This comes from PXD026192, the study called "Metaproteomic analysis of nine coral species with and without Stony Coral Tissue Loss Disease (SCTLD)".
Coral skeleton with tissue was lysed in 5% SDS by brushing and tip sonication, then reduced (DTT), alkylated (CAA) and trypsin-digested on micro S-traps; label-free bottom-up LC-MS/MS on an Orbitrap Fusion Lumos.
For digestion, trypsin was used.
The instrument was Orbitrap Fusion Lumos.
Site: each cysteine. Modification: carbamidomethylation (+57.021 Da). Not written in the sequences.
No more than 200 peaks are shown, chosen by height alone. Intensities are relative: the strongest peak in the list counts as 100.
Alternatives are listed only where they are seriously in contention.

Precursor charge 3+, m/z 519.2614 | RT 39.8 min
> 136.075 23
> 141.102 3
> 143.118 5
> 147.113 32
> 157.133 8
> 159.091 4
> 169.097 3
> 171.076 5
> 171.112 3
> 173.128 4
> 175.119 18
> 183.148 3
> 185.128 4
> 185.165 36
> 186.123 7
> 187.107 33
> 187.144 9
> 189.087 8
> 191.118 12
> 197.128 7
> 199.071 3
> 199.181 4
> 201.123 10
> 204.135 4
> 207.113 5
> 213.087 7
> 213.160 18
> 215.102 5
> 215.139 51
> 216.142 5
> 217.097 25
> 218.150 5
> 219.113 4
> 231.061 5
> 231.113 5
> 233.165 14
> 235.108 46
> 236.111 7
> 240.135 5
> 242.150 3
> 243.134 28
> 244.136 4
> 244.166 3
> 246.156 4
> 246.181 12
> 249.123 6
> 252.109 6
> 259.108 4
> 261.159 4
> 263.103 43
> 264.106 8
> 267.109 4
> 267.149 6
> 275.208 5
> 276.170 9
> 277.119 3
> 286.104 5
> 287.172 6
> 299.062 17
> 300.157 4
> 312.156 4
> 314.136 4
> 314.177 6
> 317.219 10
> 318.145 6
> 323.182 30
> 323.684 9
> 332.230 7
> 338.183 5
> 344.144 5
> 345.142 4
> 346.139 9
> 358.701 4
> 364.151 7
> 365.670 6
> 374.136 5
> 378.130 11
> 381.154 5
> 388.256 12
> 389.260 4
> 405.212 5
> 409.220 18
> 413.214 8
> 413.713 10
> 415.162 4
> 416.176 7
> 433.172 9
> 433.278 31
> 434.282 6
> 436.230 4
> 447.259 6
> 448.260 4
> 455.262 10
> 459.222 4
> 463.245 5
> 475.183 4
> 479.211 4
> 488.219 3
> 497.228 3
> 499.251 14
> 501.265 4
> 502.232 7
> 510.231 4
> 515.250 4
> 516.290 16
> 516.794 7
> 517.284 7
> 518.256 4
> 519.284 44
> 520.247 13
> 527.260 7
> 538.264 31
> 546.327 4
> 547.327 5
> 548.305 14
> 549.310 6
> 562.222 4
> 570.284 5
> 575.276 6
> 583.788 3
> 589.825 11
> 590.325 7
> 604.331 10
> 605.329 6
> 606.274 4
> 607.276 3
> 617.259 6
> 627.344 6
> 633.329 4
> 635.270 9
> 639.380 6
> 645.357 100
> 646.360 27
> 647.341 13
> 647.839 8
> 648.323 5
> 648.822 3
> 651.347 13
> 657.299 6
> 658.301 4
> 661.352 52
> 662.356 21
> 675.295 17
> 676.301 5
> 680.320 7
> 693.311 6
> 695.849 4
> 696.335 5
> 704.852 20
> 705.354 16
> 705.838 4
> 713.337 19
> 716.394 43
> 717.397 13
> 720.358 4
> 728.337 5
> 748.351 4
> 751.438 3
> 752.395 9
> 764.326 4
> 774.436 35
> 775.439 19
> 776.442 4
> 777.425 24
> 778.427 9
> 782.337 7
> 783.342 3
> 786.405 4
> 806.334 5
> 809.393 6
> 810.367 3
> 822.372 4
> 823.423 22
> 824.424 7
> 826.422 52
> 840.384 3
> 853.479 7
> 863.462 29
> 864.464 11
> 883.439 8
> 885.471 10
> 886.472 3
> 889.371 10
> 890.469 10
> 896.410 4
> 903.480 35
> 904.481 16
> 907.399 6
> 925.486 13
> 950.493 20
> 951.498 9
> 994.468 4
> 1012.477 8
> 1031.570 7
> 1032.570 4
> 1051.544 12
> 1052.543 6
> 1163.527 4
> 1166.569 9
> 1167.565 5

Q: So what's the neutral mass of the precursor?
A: First m/z − 1.00728, then × 3: 1554.762 Da.

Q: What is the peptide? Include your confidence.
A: LEFDTSFAPN(+0.98)TGKK
Reliability: very high

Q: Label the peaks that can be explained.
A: 147.113 [y1], 275.208 [y2], 332.230 [y3], 433.278 [y4], 548.305 [y5], 645.357 [y6], 323.182 [y6^2], 716.394 [y7], 358.701 [y7^2], 863.462 [y8], 950.493 [y9], 1051.544 [y10], 1166.569 [y11], 583.788 [y11^2], 243.134 [b2], 606.274 [b5], 693.311 [b6], 840.384 [b7], 627.344 [y6-18], 314.177 [y6-18^2], 575.276 [y11-17^2], 648.323 [y12-18^2], 713.337 [y13-17^2], 675.295 [b6-18], 822.372 [b7-18], 696.335 [b13-18^2], 215.139 [a2], 287.172 [int TGK], 314.136 [int PN(+0.98)T], 346.139 [int FDT-18], 364.151 [int FDT], 499.251 [int PN(+0.98)TGK], 216.142 [a2 M+1], 244.136 [b2 M+1], 323.684 [y6^2 M+1], 434.282 [y4 M+1], 549.310 [y5 M+1], 607.276 [b5 M+1], 646.360 [y6 M+1], 648.822 [y12-18^2 M+1], 676.301 [b6-18 M+1], 717.397 [y7 M+1], 864.464 [y8 M+1], 951.498 [y9 M+1], 1052.543 [y10 M+1], 1167.565 [y11 M+1]

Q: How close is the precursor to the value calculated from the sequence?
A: Theoretical m/z 519.2595; mass error +3.7 ppm.